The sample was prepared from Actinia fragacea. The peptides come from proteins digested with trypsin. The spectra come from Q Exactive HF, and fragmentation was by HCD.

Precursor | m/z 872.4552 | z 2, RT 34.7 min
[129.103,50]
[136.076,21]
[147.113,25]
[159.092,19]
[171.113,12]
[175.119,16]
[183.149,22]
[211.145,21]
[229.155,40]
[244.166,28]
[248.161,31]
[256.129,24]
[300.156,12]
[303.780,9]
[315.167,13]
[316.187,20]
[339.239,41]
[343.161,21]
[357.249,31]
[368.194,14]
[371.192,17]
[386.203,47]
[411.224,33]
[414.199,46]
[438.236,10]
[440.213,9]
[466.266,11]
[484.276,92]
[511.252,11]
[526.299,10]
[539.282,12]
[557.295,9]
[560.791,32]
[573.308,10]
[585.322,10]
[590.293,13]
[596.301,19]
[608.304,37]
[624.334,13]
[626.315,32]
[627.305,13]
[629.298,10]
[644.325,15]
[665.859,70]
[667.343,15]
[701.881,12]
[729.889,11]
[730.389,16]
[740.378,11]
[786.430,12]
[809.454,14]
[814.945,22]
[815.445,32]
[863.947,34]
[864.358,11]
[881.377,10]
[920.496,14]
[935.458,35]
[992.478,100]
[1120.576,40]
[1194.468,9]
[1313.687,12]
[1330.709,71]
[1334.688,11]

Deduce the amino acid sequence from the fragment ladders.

The precursor's neutral mass is 1742.896 Da, given m/z 872.4552 and charge 2+.

Reading the y ions from the C-terminus, with water plus a proton (19.018) as the start:
y1 147.113: +128.095 = K
y2 248.161: +101.048 = T
y3 411.224: +163.063 = Y
y4 539.282: +128.058 = Q
y5 596.301: +57.019 = G
y6 667.343: +71.042 = A
y? 935.458: +268.115 = possibly H + M
y? 992.478: +57.020 = G
y? 1120.576: +128.098 = K
y? 1330.709: +210.133 = possibly L/I + P
Step from the final y ion to the whole peptide (MH+): 413.19 = a stretch of undetermined residues

Stepping through the b ions from the N-terminus, beginning from a proton (1.007):
b? 343.161: +342.154 = a stretch of undetermined residues
b? 414.199: +71.038 = A
b? 511.252: +97.053 = P
b? 624.334: +113.082 = L/I
b? 809.454: +185.120 = possibly G + K

These steps get as far as [342.154 Da]APLKG[268.115 Da]AGQYTK, leaving the gaps open. Any L could be I.

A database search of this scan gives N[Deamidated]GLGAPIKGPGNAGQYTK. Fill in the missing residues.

N[Deamidated]GLG accounts for the 342.154 gap (calc. 342.154).
PGN accounts for the 268.115 gap (calc. 268.117).
Total: 1742.895 Da calculated, 1742.896 Da from the precursor.

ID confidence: 99%
Annotation:
129.103,y(1)-H2O
136.076,imm Y
147.113,y(1)
171.113,GL internal
183.149,PI-CO internal
211.145,PI internal
248.161,y(2)
315.167,a(4)
339.239,PIK internal
343.161,b(4)
386.203,a(5)
411.224,y(3)
414.199,b(5)
511.252,b(6)
539.282,y(4)
560.791,y(11)(2+)
596.301,y(5)
624.334,b(7)
665.859,y(13)(2+)
667.343,y(6)
729.889,y(15)(2+)
730.389,y(15)(2+) iso1
786.430,y(16)(2+)
809.454,b(9)
814.945,y(17)(2+)
815.445,y(17)(2+) iso1
863.947,parent-NH3(2+)
935.458,y(9)
992.478,y(10)
1120.576,y(11)
1313.687,y(13)-NH3
1330.709,y(13)